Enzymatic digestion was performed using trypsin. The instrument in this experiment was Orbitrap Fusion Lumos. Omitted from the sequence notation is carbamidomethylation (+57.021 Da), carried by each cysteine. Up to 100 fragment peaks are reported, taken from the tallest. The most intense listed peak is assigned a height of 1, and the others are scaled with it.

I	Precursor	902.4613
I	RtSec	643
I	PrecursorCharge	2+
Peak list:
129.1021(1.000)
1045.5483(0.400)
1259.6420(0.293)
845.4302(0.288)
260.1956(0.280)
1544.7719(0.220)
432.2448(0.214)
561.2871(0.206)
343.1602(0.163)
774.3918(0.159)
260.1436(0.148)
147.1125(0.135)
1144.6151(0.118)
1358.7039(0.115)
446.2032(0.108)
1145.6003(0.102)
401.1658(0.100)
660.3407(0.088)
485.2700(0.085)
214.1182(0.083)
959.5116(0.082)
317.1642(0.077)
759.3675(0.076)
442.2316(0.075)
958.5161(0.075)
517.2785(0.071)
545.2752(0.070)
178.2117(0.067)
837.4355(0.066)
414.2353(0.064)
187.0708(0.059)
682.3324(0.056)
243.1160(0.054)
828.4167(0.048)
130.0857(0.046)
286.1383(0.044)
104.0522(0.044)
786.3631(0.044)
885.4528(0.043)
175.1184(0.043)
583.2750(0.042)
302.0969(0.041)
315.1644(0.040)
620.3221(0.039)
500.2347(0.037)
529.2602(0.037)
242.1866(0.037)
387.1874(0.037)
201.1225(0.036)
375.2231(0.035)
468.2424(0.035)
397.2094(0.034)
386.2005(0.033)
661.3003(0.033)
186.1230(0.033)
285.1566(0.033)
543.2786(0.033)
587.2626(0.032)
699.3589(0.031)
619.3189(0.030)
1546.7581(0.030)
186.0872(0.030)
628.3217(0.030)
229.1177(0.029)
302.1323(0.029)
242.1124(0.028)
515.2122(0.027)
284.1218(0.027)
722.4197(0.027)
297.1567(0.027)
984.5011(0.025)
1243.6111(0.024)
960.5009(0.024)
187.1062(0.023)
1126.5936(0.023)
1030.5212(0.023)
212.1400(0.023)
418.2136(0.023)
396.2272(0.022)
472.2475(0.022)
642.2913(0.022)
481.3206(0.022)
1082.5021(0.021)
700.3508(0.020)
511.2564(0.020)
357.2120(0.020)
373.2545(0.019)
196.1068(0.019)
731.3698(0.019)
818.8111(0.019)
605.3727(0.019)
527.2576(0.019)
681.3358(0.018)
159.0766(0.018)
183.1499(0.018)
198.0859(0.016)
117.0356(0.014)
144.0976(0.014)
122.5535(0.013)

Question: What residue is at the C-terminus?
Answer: Lysine, K.

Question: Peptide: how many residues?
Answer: Peptide length = 17 residues.

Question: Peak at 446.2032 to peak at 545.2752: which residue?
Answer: The distance between the peaks is 99.0720, which fits the residue mass of valine (V), 99.0684.

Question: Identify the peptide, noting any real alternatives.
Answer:
* MKGEVDVSLANVEGDLK: 0.99

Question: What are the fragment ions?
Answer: 147.1125 [y1 +K] | 260.1956 [y2 +L] | 375.2231 [y3 +D] | 432.2448 [y4 +G] | 561.2871 [y5 +E] | 774.3918 [y7 +NV] | 845.4302 [y8 +A] | 958.5161 [y9 +L] | 1045.5483 [y10 +S] | 1144.6151 [y11 +V] | 1259.6420 [y12 +D] | 1358.7039 [y13 +V] | 1544.7719 [y15 +GE] | 260.1436 [b2 +MK] | 317.1642 [b3 +G] | 446.2032 [b4 +E] | 545.2752 [b5 +V] | 759.3675 [b7 +DV] | 1030.5212 [b10 +SLA] | 1243.6111 [b12 +NV] | 129.1021 [y1-H2O] | 130.0857 [y1-NH3] | 242.1866 [y2-H2O] | 357.2120 [y3-H2O] | 414.2353 [y4-H2O] | 543.2786 [y5-H2O] | 828.4167 [y8-NH3] | 1126.5936 [y11-H2O] | 243.1160 [b2-NH3] | 527.2576 [b5-H2O] | 642.2913 [b6-H2O] | 517.2785 [a5] | 731.3698 [a7] | 159.0766 [int. GE-CO] | 186.0872 [int. AN] | 186.1230 [int. KG] | 187.0708 [int. GE] | 187.1062 [int. VS] | 201.1225 [int. SL] | 214.1182 [int. NV] | 229.1177 [int. EV] | 284.1218 [int. DVS-H2O] | 285.1566 [int. ANV] | 286.1383 [int. GEV] | 297.1567 [int. KGE-H2O] | 302.0969 [int. EGD] | 302.1323 [int. DVS] | 315.1644 [int. KGE] | 343.1602 [int. NVE] | 386.2005 [int. SLAN] | 401.1658 [int. GEVD] | 104.0522 [imm. M] | 959.5116 [y9 M+1]